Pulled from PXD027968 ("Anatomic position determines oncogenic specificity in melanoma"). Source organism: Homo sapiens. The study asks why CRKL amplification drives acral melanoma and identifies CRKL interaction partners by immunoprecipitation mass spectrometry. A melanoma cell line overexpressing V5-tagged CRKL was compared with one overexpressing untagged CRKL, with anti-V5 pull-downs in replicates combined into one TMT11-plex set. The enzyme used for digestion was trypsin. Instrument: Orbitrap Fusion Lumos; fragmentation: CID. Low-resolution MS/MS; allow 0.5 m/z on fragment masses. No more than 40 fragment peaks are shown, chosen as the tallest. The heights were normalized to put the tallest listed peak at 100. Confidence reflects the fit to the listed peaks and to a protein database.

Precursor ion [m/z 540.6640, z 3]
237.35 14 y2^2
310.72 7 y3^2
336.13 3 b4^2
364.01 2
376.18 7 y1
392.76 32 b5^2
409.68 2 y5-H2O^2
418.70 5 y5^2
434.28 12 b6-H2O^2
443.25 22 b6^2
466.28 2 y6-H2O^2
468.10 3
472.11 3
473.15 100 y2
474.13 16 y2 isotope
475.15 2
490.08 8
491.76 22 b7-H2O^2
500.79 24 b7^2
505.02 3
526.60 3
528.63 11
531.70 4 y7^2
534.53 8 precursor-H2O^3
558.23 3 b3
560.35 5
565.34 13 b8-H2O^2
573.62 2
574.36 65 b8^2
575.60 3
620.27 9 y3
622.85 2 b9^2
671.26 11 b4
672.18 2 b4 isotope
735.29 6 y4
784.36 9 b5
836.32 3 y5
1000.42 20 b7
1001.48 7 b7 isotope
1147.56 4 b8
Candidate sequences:
- (tmt)-LSQILTDFPK(tmt) | 0.99
Modifications: a TMT 6/10/11-plex tag on the N-terminus and a TMT 6/10/11-plex tag on K10
Elemental formula: C70[13C]8H128N14[15N]2O20
Mass error: +0.1 ppm
From protein: GTP-binding protein 4 (GTPBP4, Q9BZE4)
Residues: 62-71
Measured neutral mass: 1618.970 Da